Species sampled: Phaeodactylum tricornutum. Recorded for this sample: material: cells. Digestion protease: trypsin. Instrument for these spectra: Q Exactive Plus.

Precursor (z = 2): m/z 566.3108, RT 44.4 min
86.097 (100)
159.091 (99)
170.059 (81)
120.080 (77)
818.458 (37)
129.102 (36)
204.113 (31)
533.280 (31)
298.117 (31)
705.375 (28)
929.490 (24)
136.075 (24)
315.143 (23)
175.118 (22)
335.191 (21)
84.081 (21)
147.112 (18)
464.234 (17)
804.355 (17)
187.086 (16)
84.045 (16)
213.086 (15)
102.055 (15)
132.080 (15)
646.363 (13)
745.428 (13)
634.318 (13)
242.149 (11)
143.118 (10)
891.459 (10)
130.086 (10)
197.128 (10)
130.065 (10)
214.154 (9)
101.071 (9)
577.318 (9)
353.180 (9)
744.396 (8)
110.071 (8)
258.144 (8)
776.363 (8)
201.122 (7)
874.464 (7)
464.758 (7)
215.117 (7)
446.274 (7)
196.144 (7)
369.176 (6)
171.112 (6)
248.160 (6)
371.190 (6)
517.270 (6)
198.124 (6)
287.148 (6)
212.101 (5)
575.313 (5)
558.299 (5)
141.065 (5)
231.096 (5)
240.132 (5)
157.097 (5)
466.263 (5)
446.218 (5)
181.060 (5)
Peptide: VGTEVIPNFR, confident
Precursor error: -1.2 ppm; Matched intensity: 31%; Bond coverage: 6 of 9; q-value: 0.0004; Protein match: Regulator of chromosome condensation (PHATRDRAFT_50520, B7GED0); Location: 345-354; Observed mass: 1130.607 Da; Residues whose order the peaks leave open: V1-G2, P7-F9
Ion assignments:
86.097 (100) = L/I immonium
159.091 (99) = none
170.059 (81) = none
120.080 (77) = F immonium
818.458 (37) = none
129.102 (36) = a(2)
204.113 (31) = none
533.280 (31) = y(4)
298.117 (31) = none
705.375 (28) = none
929.490 (24) = none
136.075 (24) = none
315.143 (23) = none
175.118 (22) = y(1)
335.191 (21) = none
84.081 (21) = none
147.112 (18) = none
464.234 (17) = none
804.355 (17) = none
187.086 (16) = none
84.045 (16) = E-H2O immonium
213.086 (15) = none
102.055 (15) = E immonium
132.080 (15) = none
646.363 (13) = y(5)
745.428 (13) = y(6)
634.318 (13) = none
242.149 (11) = none
143.118 (10) = none
891.459 (10) = none
130.086 (10) = none
197.128 (10) = none
130.065 (10) = none
214.154 (9) = none
101.071 (9) = none
577.318 (9) = none
353.180 (9) = none
744.396 (8) = none
110.071 (8) = none
258.144 (8) = b(3)
776.363 (8) = none
201.122 (7) = none
874.464 (7) = none
464.758 (7) = none
215.117 (7) = none
446.274 (7) = none
196.144 (7) = none
369.176 (6) = b(4)-H2O
171.112 (6) = none
248.160 (6) = none
371.190 (6) = none
517.270 (6) = none
198.124 (6) = none
287.148 (6) = none
212.101 (5) = none
575.313 (5) = none
558.299 (5) = none
141.065 (5) = none
231.096 (5) = none
240.132 (5) = b(3)-H2O
157.097 (5) = b(2)
466.263 (5) = none
446.218 (5) = none
181.060 (5) = none